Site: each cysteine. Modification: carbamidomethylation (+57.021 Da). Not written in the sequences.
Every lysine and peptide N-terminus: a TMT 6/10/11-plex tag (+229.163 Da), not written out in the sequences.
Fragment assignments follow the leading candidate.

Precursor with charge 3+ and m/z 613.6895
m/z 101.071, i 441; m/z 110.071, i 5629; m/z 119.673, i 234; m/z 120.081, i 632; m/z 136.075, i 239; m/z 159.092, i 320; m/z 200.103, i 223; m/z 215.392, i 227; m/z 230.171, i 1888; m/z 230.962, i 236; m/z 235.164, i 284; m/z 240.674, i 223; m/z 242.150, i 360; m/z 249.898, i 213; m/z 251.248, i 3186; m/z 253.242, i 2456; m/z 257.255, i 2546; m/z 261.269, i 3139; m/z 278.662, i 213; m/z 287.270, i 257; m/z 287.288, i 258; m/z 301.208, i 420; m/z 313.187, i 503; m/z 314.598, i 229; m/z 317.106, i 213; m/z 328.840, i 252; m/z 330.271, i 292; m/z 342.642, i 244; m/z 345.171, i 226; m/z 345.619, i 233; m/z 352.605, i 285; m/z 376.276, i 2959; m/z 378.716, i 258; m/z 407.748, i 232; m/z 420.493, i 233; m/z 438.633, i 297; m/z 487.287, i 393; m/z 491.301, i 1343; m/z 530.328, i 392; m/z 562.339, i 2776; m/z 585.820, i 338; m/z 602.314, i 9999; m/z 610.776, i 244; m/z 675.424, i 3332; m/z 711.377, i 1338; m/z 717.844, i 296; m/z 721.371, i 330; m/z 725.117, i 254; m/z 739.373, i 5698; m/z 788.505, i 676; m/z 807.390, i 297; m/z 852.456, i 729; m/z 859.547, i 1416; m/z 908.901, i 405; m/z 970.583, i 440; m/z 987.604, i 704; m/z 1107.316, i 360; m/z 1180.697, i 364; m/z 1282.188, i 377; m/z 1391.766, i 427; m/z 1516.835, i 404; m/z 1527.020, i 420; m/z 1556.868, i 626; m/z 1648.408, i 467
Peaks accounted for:
| m/z | ion |
|---|---|
| 602.314 | b3+ |
| 739.373 | b4+ |
| 110.071 | imm. H |
| 675.424 | y4+ |
| 376.276 | y1+ |
| 562.339 | y3+ |
| 230.171 | whole tag |
| 859.547 | y6+ |
| 491.301 | y2+ |
| 711.377 | a4+ |
| 852.456 | b5+ |
| 987.604 | y7+ |
| 788.505 | y5+ |
| 313.187 | IQA internal |
| 101.071 | imm. Q |
| 970.583 | y7-NH3+ |
| 301.208 | b1+ |
| 487.287 | b2+ |
| 242.150 | IQ internal |
| 159.092 | imm. W |
| 200.103 | QA internal |
Rank 1: AWDHIQALLADK (0.99)
Modifications: only the fixed ones
Monoisotopic mass: 1838.0456 Da
Share of listed intensity explained: 64%
Bonds covered: 11 of 11
Precursor neutral mass: 1838.047 Da

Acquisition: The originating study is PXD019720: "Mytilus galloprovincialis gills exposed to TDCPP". Species of origin: Mytilus galloprovincialis. Conditions of this sample: run type: fraction series; material: gills; mixed conditions: control, solvent control (acetone) and TDCPP 10 µg/L at 7 and 28 days; extract: high pH reversed-phase peptide fraction; fraction: fraction 7. Proteolytic enzyme: trypsin. The mass spectrometer used for acquisition was LTQ Orbitrap Elite.